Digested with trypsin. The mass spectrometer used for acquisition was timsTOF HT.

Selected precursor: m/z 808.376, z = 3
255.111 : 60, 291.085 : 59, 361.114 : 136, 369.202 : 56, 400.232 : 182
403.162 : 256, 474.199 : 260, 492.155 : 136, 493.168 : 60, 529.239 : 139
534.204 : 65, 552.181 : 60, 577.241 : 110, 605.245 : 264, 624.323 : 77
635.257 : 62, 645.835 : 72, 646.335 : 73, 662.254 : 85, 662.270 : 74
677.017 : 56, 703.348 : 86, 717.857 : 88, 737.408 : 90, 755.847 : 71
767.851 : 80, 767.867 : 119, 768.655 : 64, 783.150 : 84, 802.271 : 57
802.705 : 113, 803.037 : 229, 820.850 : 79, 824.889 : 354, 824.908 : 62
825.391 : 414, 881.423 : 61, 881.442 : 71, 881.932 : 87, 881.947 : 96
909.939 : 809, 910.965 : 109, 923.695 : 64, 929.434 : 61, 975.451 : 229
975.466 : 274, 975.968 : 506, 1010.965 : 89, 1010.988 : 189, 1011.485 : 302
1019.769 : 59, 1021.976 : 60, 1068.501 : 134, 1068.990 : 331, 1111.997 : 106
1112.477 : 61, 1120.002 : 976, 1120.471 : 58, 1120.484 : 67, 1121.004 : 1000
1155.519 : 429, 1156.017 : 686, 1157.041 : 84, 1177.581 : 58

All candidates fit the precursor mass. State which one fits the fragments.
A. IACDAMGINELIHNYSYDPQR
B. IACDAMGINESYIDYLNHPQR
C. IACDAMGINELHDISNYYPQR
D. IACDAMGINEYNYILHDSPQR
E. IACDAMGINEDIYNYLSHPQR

E

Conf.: secure, 99%
Annotated peaks:
369.20 y6++
400.23 y3
403.16 b4
474.20 b5
605.25 b6
624.32 y5
645.84 y10++
646.34 y10++ M+1
662.27 b7
703.35 y11++
737.41 y6
767.87 y12++
802.71 p-NH3+++
803.04 p-NH3+++ M+1
824.89 y13++
825.39 y13++ M+1
881.42 y14++
881.93 y14++ M+1
909.94 y15++
975.47 y16++
975.97 y16++ M+1
1010.99 y17++
1011.49 y17++ M+1
1068.50 y18++
1120.00 y19++
1155.52 y20++
1156.02 y20++ M+1
1177.58 y9